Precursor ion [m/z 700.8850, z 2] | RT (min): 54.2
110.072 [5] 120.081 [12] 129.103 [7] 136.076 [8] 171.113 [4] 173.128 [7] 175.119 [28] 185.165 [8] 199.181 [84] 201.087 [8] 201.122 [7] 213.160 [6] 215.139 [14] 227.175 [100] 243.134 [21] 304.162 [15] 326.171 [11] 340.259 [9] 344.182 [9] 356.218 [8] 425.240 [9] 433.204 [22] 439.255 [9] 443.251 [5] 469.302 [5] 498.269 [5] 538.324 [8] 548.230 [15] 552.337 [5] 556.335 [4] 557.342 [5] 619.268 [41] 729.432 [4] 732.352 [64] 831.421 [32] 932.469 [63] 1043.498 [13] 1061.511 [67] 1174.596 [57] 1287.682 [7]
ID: ILIETVLADEER
Confidence: near certain, 99%
Close rivals: none in contention
Mods: none | Error: -0.3 ppm | Bond coverage: 11 of 11 | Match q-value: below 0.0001 | Protein's organism: Frankia alni | Precursor neutral mass: 1399.755 Da | Residues the ladder does not order: none
What each peak is: 175.12 [y1+ +R] | 304.16 [y2+ +E] | 433.20 [y3+ +E] | 548.23 [y4+ +D] | 619.27 [y5+ +A] | 732.35 [y6+ +L] | 831.42 [y7+ +V] | 932.47 [y8+ +T] | 1061.51 [y9+ +E] | 1174.60 [y10+ +I] | 1287.68 [y11+ +L] | 227.18 [b2+ +IL] | 340.26 [b3+ +I] | 469.30 [b4+ +E] | 1043.50 [y9-H2O+] | 552.34 [b5-H2O+] | 199.18 [a2+] | 173.13 [internal TV-CO] | 185.17 [internal VL-CO] | 201.12 [internal TV] | 213.16 [internal VL] | 215.14 [internal IE-CO] | 243.13 [internal IE] | 326.17 [internal IET-H2O] | 344.18 [internal IET] | 356.22 [internal LIE] | 443.25 [internal IETV]

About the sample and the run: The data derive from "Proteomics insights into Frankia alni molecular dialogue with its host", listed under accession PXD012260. The sample was taken from Frankia alni ACN14a. Sample conditions: strain: ACN14a. Protein digestion was performed with trypsin. The instrument was Q Exactive.